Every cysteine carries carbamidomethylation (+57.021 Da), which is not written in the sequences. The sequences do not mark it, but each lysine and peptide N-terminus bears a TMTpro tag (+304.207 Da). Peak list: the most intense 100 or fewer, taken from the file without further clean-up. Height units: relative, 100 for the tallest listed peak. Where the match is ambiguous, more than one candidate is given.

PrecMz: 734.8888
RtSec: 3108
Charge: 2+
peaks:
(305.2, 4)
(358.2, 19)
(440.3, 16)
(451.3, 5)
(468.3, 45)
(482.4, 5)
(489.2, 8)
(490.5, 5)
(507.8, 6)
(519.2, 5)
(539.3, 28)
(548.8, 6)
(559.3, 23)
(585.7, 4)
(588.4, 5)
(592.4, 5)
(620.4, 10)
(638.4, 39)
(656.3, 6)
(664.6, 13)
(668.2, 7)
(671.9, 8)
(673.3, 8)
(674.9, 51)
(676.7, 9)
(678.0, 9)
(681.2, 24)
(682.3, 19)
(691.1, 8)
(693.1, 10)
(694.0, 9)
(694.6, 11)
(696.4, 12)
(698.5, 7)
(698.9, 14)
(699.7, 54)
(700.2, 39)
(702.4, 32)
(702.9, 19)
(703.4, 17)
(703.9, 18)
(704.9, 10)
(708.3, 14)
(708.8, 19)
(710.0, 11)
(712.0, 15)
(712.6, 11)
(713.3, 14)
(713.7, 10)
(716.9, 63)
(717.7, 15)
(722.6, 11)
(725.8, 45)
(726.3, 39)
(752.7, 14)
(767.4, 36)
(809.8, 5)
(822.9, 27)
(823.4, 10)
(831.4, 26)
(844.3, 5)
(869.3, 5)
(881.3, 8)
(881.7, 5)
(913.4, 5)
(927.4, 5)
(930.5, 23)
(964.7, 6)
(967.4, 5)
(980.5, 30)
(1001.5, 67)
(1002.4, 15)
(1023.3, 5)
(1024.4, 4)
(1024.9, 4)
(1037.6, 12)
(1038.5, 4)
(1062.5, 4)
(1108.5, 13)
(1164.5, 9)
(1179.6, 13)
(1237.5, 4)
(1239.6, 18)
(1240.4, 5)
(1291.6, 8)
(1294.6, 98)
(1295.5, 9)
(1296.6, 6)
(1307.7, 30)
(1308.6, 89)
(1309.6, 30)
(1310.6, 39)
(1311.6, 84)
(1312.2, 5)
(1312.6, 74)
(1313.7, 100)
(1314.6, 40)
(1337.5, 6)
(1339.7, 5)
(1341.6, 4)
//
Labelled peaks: 489.2 y5; 588.4 y6; 702.4 y7; 831.4 y8; 930.5 y9; 1001.5 y10; 468.3 b1; 539.3 b2; 638.4 b3; 767.4 b4; 881.3 b5; 980.5 b6; 1037.6 b7; 1108.5 b8; 1179.6 b9; 1294.6 b10; 913.4 y9-NH3; 620.4 b3-H2O; 440.3 a1; 725.8 precursor-H2O 2+; 1002.4 y10 iso1; 1038.5 b7 iso1; 1295.5 b10 iso1
Shortlist:
#1 YAVENVGAADR | 0.99
Elemental formula: C57[13C]7H102N16[15N]2O21; Calculated mass: 1467.7642 Da; Share of listed intensity explained: 30%; From protein: PE-PGRS family protein (KY5_4202c, A0A291QBP6); Protein's organism: Streptomyces formicae; Order not shown by the fragments: none

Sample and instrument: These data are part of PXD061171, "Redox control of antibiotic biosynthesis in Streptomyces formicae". Sample organism: Streptomyces formicae. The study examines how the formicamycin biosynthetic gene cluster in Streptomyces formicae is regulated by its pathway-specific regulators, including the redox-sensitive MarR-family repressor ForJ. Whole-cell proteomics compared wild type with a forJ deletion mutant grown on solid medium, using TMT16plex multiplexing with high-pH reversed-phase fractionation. Recorded for this sample: material: whole-cell biomass; medium: SFM agar; time: 5 days growth. Protein digestion was performed with trypsin. These are CID spectra acquired on Orbitrap Eclipse. Fragment masses are of low resolution, good to about 0.5 m/z.